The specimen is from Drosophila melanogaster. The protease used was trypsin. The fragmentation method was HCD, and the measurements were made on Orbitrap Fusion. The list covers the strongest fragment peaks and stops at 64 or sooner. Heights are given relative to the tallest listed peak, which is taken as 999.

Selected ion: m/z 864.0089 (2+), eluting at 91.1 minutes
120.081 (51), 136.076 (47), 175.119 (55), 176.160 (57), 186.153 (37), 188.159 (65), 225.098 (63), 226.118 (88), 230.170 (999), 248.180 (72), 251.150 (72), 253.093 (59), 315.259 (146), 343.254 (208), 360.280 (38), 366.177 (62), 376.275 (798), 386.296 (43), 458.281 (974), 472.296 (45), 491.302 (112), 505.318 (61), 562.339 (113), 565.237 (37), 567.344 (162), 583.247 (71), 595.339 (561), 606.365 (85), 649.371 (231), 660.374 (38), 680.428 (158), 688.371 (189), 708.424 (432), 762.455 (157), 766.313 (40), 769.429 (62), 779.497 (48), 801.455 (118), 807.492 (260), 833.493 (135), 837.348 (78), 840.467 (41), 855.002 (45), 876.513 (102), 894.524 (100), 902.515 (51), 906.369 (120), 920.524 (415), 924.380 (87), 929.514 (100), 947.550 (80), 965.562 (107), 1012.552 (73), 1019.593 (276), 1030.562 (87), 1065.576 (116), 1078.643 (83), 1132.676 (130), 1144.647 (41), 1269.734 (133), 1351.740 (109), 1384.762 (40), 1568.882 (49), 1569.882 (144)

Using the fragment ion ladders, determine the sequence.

The 2+ precursor at m/z 864.0089 corresponds to a neutral mass of 1726.003 Da.

Reading the y ions from the C-terminus, with water plus a proton (19.018) as the start:
y1 376.275: +357.257 = K(+229.16)
y2 491.302: +115.027 = D
y3 562.339: +71.037 = A
y4 649.371: +87.032 = S
y5 762.455: +113.084 = L/I
y6 833.493: +71.038 = A
y7 920.524: +87.031 = S
y8 1019.593: +99.069 = V
y9 1132.676: +113.083 = L/I
y10 1269.734: +137.058 = H
y11 1384.762: +115.028 = D
Subtracting the last y ion from MH+: 342.25 = L/I with the terminal +229.16

The b series goes from the N-terminus, and its starting value is a proton (1.007):
b1 343.254: +342.247 = L/I with the terminal +229.16
b2 458.281: +115.027 = D
b3 595.339: +137.058 = H
b4 708.424: +113.085 = L/I
b5 807.492: +99.068 = V
b6 894.524: +87.032 = S
b7 965.562: +71.038 = A
b8 1078.643: +113.081 = L/I
b? 1351.740: +273.097 = a gap that may be S + W (this step gives no order)
What remains between the final b ion and the whole peptide (MH+, less water)? 357.26 = K(+229.16)

[TMT6plex]-LDHLVSALSADK[TMT6plex] matches; calculated mass 1726.003 Da. Note that the steps do not separate L from I.

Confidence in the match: secure
Matched peaks: y1 = 376.275, y2 = 491.302, y3 = 562.339, y4 = 649.371, y5 = 762.455, y6 = 833.493, y7 = 920.524, y8 = 1019.593, y9 = 1132.676, y10 = 1269.734, y11 = 1384.762, b1 = 343.254, b2 = 458.281, b3 = 595.339, b4 = 708.424, b5 = 807.492, b6 = 894.524, b7 = 965.562, b8 = 1078.643, b11 = 1351.740, y7-18 = 902.515, b6-18 = 876.513, b7-18 = 947.550, a1 = 315.259, a3 = 567.344, a4 = 680.428, a5 = 779.497, parent-18(2+) = 855.002, internal-DH-28 = 225.098, internal-HL = 251.150, internal-DH = 253.093, internal-DHL = 366.177, whole tag = 230.170